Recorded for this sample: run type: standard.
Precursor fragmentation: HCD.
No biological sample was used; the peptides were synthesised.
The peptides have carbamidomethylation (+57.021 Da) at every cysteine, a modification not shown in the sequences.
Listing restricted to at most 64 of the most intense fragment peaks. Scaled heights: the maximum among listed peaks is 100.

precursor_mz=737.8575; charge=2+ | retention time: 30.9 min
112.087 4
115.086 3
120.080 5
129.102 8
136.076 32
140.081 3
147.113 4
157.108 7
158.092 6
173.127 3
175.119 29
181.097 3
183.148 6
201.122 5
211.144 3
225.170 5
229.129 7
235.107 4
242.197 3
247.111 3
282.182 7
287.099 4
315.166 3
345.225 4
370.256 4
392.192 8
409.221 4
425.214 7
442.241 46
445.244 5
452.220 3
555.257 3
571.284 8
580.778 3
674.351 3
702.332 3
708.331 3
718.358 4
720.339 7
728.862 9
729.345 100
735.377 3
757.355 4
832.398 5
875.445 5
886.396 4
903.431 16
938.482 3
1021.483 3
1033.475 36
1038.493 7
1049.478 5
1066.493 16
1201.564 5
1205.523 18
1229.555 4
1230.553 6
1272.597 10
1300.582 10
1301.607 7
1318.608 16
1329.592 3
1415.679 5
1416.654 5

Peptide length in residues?
Residue count: 12.

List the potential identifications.
- RIGDEFNAYYAR | near certain

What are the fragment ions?
immonium R-NH3: 112.09
immonium F: 120.08
immonium Y: 136.08
y1-H2O: 157.11
y1-NH3: 158.09
y1: 175.12
y2-NH3: 229.13
internal AY: 235.11
a2: 242.20
y3-NH3: 392.19
y3: 409.22
b4-NH3: 425.21
b4: 442.24
b8(2+): 452.22
y4-NH3: 555.26
b5: 571.28
b6: 718.36
prec-NH3(2+): 729.35
b7: 832.40
b8: 903.43
y8: 1033.48
b9-NH3: 1049.48
b9: 1066.49
a10: 1201.56
y10: 1205.52
b10: 1229.56
b10+i: 1230.55
y11: 1318.61

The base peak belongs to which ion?
Ion: prec-NH3(2+). m/z: 729.345. Corresponds to the whole peptide after loss of ammonia.

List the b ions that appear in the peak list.
b4, b5, b6, b7, b8, b9 and b10.